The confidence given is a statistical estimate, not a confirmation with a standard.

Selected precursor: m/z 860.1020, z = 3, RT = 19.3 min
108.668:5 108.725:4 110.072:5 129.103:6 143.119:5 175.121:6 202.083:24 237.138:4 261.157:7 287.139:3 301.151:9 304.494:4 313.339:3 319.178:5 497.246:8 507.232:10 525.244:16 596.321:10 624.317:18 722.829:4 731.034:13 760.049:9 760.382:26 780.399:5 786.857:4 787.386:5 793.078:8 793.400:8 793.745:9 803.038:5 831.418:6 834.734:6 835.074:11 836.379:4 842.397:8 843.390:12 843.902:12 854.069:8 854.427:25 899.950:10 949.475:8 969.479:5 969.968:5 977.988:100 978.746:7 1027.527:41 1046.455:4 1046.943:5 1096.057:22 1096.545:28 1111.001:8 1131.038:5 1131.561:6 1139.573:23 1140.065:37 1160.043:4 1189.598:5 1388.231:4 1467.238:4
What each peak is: 175.121 [y1], 319.178 [y3], 842.397 [y7], 722.829 [y12(2+)], 786.857 [y13(2+)], 843.390 [y14(2+)], 899.950 [y15(2+)], 949.475 [y16(2+)], 977.988 [y17(2+)], 1027.527 [y18(2+)], 1096.057 [y19(2+)], 1139.573 [y20(2+)], 760.049 [y20(3+)], 202.083 [b2], 301.151 [b3], 525.244 [b5], 624.317 [b6], 780.399 [b8], 969.479 [y17-NH3(2+)], 1131.038 [y20-NH3(2+)], 507.232 [b5-H2O], 497.246 [a5], 596.321 [a6], 854.427 [parent-NH3(3+)], 237.138 [internal-HV], 110.072 [Imm-H], 1140.065 [y20(2+) isotope]
Likeliest peptide: SNVSHVGVILQTTERDQHEESGR
Assignment confidence: 99%
Other possibilities: none
Mods: none; Formula: C105H172N36O40; Monoisotopic mass: 2577.2532 Da; Error: +12.0 ppm; Intensity explained: 64%; Source protein: Uncharacterized protein (C3Y92_19235, A0A4P6HQ54); Neutral mass: 2577.284 Da; Residues the ladder does not order: S1-N2, T12-D16, Q17-E20, S21-G22

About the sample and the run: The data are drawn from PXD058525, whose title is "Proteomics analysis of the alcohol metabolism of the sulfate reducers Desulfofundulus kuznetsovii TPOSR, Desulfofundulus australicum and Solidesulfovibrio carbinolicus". Sample conditions: material: cells; genotype: wild type; treatment: electron donor: methanol; dose: 20 mM; medium: sulfate basal medium with cobalt and vitamin B12; time: mid-exponential phase. Peptides were produced with trypsin as the protease. Mass spectrometer: Orbitrap Exploris 480. Fragmentation method: HCD.